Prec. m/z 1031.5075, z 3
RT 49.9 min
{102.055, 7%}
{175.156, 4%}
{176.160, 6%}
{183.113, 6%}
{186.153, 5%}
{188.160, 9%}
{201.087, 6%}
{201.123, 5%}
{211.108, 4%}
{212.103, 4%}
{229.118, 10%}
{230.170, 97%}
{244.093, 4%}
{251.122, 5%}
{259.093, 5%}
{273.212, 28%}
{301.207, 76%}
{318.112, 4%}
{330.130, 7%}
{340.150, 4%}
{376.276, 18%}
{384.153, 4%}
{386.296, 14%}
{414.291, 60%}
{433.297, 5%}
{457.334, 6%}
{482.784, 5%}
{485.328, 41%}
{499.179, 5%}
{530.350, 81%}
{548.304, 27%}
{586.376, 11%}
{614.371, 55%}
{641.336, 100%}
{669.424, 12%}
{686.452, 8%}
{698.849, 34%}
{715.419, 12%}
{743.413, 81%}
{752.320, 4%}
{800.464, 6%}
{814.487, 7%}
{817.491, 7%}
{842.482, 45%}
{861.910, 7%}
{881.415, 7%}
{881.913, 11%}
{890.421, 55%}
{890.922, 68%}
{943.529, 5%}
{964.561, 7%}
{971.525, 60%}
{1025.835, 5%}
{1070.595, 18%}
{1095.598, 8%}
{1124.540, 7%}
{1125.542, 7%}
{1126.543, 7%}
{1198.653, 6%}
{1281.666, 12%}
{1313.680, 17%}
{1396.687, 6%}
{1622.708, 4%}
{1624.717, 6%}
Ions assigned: 102.055 (Imm-E) | 201.087 (AE internal) | 201.123 (EV-CO internal) | 211.108 (EV-H2O internal) | 212.103 (PN internal) | 229.118 (EV internal) | 230.170 (tag ion) | 244.093 (QD internal) | 259.093 (EE internal) | 273.212 (a1) | 301.207 (b1) | 318.112 (GEM internal) | 330.130 (AEE internal) | 376.276 (y1) | 384.153 (DGPN internal) | 386.296 (a2) | 414.291 (b2) | 433.297 (y2) | 457.334 (a3) | 482.784 (y6++) | 485.328 (b3) | 499.179 (PNDDG internal) | 530.350 (y3) | 548.304 (y7++) | 586.376 (a4) | 614.371 (b4) | 641.336 (y9++) | 669.424 (y4-NH3) | 686.452 (y4) | 698.849 (y10++) | 715.419 (a5) | 743.413 (b5) | 800.464 (y5-NH3) | 814.487 (a6) | 817.491 (y5) | 842.482 (b6) | 861.910 (y13++) | 881.415 (y14-H2O++) | 881.913 (y14-NH3++) | 890.421 (y14++) | 890.922 (y14++ iso1) | 943.529 (a7) | 964.561 (y6) | 971.525 (b7) | 1025.835 (precursor-NH3+++) | 1070.595 (b8) | 1095.598 (y7) | 1198.653 (b9) | 1281.666 (y9) | 1313.680 (b10) | 1396.687 (y10)
Match: [+229.1629]-ALAEEVEVQDGPNDDGEMFMRPGK[+229.1629]
Match confidence: 0.99
Modified residues: a TMT 6/10/11-plex tag on the N-terminus and a TMT 6/10/11-plex tag on K24 | Elemental formula: C126[13C]8H212N32[15N]2O45S2 | Theoretical neutral mass: 3091.4996 Da | Precursor mass error: +0.3 ppm | Source protein: Cytochrome c1, heme protein, mitochondrial (Cyc1, Q9D0M3) | Position in protein: 147-170 | Measured neutral mass: 3091.501 Da | Stretches of unproven order: P12-D14, G16-E17

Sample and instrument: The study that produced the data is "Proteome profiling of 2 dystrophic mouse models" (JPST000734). Sample: Mus musculus. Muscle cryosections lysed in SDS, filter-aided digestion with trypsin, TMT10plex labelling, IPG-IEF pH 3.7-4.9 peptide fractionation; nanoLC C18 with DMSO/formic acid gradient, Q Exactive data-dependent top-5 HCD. Experimental condition: strain: C57BL/6 background; material: tibialis anterior muscle; health: mixed: healthy and Duchenne muscular dystrophy models; time: 16 weeks of age; multiplexed genotypes: wild type, mdx, mdx52 (3 mice each); fraction: IEF fraction 17. For digestion, trypsin was used. Instrument: Q Exactive; fragmentation: HCD.